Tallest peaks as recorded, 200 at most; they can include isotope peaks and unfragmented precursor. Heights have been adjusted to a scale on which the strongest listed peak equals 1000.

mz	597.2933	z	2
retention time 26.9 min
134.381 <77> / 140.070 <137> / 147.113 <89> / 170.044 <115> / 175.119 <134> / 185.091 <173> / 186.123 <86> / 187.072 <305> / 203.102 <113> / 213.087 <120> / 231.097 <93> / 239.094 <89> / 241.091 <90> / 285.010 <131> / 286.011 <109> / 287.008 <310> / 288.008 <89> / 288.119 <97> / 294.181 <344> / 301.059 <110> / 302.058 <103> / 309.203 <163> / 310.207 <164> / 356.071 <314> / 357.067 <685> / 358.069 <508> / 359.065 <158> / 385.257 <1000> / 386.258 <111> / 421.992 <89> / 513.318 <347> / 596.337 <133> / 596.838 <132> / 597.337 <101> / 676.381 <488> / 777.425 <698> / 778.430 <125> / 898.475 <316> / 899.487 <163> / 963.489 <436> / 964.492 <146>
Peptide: ETGETYQPLR
Reliability: 99%
Backbone bonds with an ion: 7 of 9
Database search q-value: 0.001
Peak identities: 175.119 (y1) | 187.072 (internal GE) | 203.102 (a2) | 213.087 (b2-H2O) | 231.097 (b2) | 288.119 (b3) | 385.257 (y3) | 386.258 (y3 iso1) | 513.318 (y4) | 676.381 (y5) | 777.425 (y6) | 778.430 (y6 iso1) | 963.489 (y8) | 964.492 (y8 iso1)

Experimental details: Sample details: organism: Medusavirus; material: purified virus particles; extract: whole virion proteins, tryptic digest; genome: AP018495. The protein sample was treated with trypsin for digestion. These spectra were measured on Q Exactive Plus.